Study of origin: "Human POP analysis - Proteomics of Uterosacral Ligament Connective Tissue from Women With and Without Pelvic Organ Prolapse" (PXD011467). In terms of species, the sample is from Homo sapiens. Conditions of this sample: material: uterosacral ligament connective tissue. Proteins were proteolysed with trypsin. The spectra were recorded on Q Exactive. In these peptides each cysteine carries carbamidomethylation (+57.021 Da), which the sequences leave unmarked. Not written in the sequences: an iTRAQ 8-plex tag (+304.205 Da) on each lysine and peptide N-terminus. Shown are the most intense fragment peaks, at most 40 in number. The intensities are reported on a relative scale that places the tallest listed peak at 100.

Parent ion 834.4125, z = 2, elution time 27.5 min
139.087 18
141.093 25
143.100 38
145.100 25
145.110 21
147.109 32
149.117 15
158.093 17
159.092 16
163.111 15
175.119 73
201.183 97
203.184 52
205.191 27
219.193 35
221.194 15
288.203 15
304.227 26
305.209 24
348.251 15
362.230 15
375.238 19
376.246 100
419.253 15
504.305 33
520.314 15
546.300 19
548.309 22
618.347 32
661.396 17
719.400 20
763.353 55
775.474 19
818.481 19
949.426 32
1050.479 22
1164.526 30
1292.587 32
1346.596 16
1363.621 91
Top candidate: AQNTWGCGNSLR
How sure: 0.99
PTMs: only the fixed ones
Bond coverage: 9 of 11
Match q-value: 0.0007
Protein match: Prelamin-A/C (LMNA, P02545)
Organism: Homo sapiens
Peak labels: {"y1": 175.119, "y2": 288.203, "y3": 375.238, "y5": 546.300, "y7": 763.353, "y8": 949.426, "y9": 1050.479, "y10": 1164.526, "y11": 1292.587, "b1": 376.246, "b2": 504.305, "b3": 618.347, "b4": 719.400, "y1-NH3": 158.093, "b10-NH3": 1363.621, "a1": 348.251, "imm(W)": 159.092}